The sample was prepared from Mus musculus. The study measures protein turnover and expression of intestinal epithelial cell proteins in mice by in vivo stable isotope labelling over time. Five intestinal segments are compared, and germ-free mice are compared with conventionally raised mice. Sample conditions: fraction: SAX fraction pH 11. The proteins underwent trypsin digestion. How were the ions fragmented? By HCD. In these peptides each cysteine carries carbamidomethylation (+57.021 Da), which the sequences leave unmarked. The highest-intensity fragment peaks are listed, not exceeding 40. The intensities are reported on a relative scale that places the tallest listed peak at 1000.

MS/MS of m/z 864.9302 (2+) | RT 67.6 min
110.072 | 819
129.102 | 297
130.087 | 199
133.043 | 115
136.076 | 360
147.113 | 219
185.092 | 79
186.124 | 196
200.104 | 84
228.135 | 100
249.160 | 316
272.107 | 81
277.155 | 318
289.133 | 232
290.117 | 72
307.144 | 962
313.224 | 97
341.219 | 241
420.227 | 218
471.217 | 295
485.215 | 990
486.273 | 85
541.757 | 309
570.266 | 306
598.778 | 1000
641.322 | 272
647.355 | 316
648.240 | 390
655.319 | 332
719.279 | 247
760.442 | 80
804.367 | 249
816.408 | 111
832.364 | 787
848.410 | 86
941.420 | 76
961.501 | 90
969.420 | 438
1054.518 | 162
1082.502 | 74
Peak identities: 147.113 -> y1 +K | 307.144 -> y2 +C | 420.227 -> y3 +I | 647.355 -> y6 +GGL | 760.442 -> y7 +L | 648.240 -> b5 | 719.279 -> b6 +A | 832.364 -> b7 +I | 969.420 -> b8 +H | 485.215 -> b8 2+ | 1082.502 -> b9 +L | 541.757 -> b9 2+ | 570.266 -> b10 2+ +G | 598.778 -> b11 2+ +G | 655.319 -> b12 2+ +L | 129.102 -> y1-H2O | 130.087 -> y1-NH3 | 289.133 -> y2-H2O | 290.117 -> y2-NH3 | 133.043 -> a1 | 804.367 -> a7 | 941.420 -> a8 | 1054.518 -> a9 | 228.135 -> LGG internal | 341.219 -> LGGL internal | 110.072 -> Imm-H
Call: CSREDAIHLGGLICK
Est. probability: 99%
Alternative assignments: none
Mods: only the fixed ones
Formula: C71H121N23O23S2
Monoisotopic mass: 1727.8447 Da
Error: +0.7 ppm
Matched intensity: 79%
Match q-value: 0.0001
Species: Mus musculus
Residues the ladder does not order: C1-D5